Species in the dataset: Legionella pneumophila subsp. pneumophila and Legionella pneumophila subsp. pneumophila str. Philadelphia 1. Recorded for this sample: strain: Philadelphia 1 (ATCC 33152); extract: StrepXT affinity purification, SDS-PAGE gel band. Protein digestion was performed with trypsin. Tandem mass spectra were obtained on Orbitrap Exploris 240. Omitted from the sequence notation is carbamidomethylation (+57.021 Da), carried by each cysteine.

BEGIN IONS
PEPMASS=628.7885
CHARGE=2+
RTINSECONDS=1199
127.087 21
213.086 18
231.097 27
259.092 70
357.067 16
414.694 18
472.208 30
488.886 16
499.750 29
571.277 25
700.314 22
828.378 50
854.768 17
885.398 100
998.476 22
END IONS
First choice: EELGGAEVHCR, almost certain
Mods: only the fixed ones; Monoisotopic mass: 1255.5615 Da; Error: +0.7 ppm; Explained intensity: 82%; Cleavages seen: 6 of 10; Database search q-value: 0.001; Protein's organism: Legionella pneumophila; Observed mass: 1255.562 Da; Specificity: one end was not made by the enzyme
Annotated peaks: 472.21 y3, 571.28 y4, 700.31 y5, 828.38 y7, 414.69 y7++, 885.40 y8, 998.48 y9, 499.75 y9++, 259.09 b2, 231.10 a2